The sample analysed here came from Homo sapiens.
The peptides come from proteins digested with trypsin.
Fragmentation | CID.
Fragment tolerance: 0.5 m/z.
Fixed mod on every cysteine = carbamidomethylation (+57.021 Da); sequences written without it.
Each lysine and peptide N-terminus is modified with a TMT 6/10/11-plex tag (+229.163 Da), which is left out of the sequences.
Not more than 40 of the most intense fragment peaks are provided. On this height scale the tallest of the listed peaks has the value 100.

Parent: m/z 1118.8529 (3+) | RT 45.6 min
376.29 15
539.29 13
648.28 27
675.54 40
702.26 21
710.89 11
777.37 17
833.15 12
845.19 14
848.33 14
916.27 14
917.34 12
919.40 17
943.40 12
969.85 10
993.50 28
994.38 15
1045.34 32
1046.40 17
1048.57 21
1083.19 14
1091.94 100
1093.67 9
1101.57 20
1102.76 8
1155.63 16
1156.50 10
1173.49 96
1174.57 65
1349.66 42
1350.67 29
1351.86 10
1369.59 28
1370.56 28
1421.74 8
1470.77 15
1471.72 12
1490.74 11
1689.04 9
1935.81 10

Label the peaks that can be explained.
376.29 [y1 +K], 648.28 [y4 +GNT], 777.37 [y5 +E], 848.33 [y6 +A], 919.40 [y7 +A], 1048.57 [y8 +E], 1349.66 [y11 +PGF], 675.54 [y11(2+)], 710.89 [y12(2+) +A], 943.40 [y16(2+)], 993.50 [y17(2+) +T], 1091.94 [y19(2+) +PV], 1155.63 [y20(2+) +Q], 845.19 [b5], 916.27 [b6 +A], 1045.34 [b7 +E], 1173.49 [b8 +Q], 1369.59 [b10 +PV], 1470.77 [b11 +T], 1046.40 [b7 13C], 1174.57 [b8 13C], 1350.67 [y11 13C], 1370.56 [b10 13C], 1471.72 [b11 13C]

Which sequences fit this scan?
EDGQWAEQPVTGCSCAPGFEAAEGNTK, 0.99

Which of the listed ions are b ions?
b5, b6, b7, b8, b10 and b11.

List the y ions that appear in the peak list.
y1, y4, y5, y6, y7, y8, y11, y12, y16, y17, y19 and y20.

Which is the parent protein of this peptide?
Ephrin type-B receptor 4 (EPHB4, P54760), residues 241 to 267.